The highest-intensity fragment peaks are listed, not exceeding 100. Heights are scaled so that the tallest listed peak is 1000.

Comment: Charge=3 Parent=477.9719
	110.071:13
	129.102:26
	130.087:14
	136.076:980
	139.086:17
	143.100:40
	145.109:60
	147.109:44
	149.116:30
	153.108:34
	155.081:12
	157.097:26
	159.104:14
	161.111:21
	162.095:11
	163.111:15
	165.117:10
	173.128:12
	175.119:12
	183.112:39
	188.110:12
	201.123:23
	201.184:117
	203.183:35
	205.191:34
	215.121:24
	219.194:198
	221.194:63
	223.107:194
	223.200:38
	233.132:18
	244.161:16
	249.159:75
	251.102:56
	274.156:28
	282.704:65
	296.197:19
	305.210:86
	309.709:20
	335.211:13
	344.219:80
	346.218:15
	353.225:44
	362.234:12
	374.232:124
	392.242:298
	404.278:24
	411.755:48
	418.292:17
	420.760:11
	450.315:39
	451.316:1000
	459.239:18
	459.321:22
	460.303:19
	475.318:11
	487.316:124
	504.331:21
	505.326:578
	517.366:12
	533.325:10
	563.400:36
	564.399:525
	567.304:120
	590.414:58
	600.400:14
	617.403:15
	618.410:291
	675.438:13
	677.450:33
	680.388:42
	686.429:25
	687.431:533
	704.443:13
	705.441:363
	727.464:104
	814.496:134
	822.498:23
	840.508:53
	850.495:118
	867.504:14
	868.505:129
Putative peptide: (itraq8)-SLLSYLK(itraq8)
Confidence: 99%
Matched intensity: 75%
Backbone bonds with an ion: 6 of 6
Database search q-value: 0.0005
Protein: Insulysin (PHATRDRAFT_18335, B7FT30)
Location: 315-321
Precursor neutral mass: 1430.894 Da
Order not fixed by the main ion series: none
What each peak is:
* 136.076 = Imm-Y
* 173.128 = int(LS-CO)
* 183.112 = int(LS-H2O)
* 201.123 = int(LS)
* 223.107 = int(SY-CO)
* 251.102 = int(SY)
* 282.704 = y(2)^2
* 305.210 = cleaved tag
* 392.242 = b(1)
* 451.316 = y(1)
* 487.316 = b(2)-H2O
* 505.326 = b(2)
* 564.399 = y(2)
* 590.414 = a(3)
* 600.400 = b(3)-H2O
* 618.410 = b(3)
* 677.450 = a(4)
* 687.431 = b(4)-H2O
* 705.441 = b(4)
* 727.464 = y(3)
* 814.496 = y(4)
* 840.508 = a(5)
* 850.495 = b(5)-H2O
* 868.505 = b(5)

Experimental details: The sample was taken from Phaeodactylum tricornutum. Experimental condition: material: cells. Proteins were proteolysed with trypsin. Mass spectrometer used: LTQ Orbitrap Velos.